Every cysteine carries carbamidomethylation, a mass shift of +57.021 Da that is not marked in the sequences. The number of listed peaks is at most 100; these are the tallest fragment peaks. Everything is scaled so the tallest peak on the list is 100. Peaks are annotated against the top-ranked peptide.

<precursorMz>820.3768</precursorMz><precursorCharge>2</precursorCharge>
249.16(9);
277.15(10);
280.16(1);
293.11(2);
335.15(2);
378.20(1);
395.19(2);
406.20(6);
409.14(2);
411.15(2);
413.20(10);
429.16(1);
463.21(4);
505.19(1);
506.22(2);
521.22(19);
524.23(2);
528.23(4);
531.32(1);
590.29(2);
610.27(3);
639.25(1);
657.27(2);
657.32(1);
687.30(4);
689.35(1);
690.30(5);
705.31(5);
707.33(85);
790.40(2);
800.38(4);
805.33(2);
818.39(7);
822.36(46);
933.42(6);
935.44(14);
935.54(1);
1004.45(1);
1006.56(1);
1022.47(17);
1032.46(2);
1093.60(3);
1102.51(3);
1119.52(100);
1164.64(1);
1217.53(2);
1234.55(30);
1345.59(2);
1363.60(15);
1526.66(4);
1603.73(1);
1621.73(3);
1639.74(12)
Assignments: {"y9": 1119.52, "y5": 707.33, "y6": 822.36, "y10": 1234.55, "b4": 521.22, "y8": 1022.47, "y11": 1363.60, "y7": 935.44, "p": 1639.74, "b2": 277.15, "int DPSI": 413.20, "a2": 249.16, "b7": 818.39, "b3": 406.20, "b8": 933.42, "b6": 705.31, "y5-NH3": 690.30, "y3": 463.21, "b6-H2O": 687.30, "b7-H2O": 800.38, "y12": 1526.66, "y4": 610.27, "int YE": 293.11, "y2": 335.15, "y6-NH3": 805.33, "a7": 790.40, "y11-H2O": 1345.59, "y10-NH3": 1217.53, "y8-H2O": 1004.45, "int PSIDPF": 657.32, "int EDPS": 429.16}
Proposed peptide: LYEDPSIDPFQCR
Probability correct: 99%
Mods: only the fixed ones | Molecular formula: C72H106N18O24S | Theoretical neutral mass: 1638.7348 Da | Share of listed intensity explained: 91% | Cleavages seen: 11 of 12 | Protein match: Alpha-1-antitrypsin 1-6 (Serpina1f, Q9DCQ7) | Protein positions: 30-42 | Species: Mus musculus | Stretches of unproven order: C12-R13

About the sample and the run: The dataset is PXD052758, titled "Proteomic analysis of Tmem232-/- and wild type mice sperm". The biological source of the sample is Mus musculus. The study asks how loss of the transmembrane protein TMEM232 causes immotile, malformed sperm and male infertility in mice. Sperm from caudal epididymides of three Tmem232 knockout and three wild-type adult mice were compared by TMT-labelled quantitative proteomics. Conditions of this sample: material: sperm from caudal epididymis; time: 8 weeks old; multiplexed genotypes: Tmem232 knockout and wild type. Enzyme: trypsin. Instrument: timsTOF Pro. Charge deconvolution was applied to those fragments whose charge was readable.